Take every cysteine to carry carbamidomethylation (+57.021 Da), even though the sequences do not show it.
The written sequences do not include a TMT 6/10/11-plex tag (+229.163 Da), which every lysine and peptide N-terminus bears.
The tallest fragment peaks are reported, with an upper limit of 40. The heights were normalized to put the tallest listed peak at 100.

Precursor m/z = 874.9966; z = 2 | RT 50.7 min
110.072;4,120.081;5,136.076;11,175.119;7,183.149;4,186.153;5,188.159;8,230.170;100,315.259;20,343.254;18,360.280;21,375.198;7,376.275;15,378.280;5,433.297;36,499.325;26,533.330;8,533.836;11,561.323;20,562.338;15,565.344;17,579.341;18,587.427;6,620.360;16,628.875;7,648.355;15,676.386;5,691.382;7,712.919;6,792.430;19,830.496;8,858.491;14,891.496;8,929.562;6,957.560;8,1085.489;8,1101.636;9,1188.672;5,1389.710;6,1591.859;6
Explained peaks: y1 at 376.275; y2 at 433.297; y3 at 562.338; y4 at 691.382; y5 at 792.430; y6 at 891.496; y8 at 1101.636; y9 at 1188.672; b1 at 343.254; b2 at 561.323; b3 at 648.355; b5 at 858.491; b6 at 957.560; y10-NH3 at 1389.710; a1 at 315.259; a2 at 533.330; a3 at 620.360; a5 at 830.496; a6 at 929.562; tag ion at 230.170
Peptide: IW[Dioxidation]SPLVTEEGK [highly likely, 90%]
Modified residues: dioxidation on W2; Calculated mass: 1747.9762 Da; Explained intensity: 66%; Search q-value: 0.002; Taxon: Mus musculus

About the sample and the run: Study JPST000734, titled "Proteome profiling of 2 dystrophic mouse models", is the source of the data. The sample is from Mus musculus. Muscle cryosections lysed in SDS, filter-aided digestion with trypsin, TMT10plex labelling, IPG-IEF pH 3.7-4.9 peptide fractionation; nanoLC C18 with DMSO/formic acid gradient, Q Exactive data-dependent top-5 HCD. Proteolytic enzyme: trypsin. Setup: Q Exactive, HCD.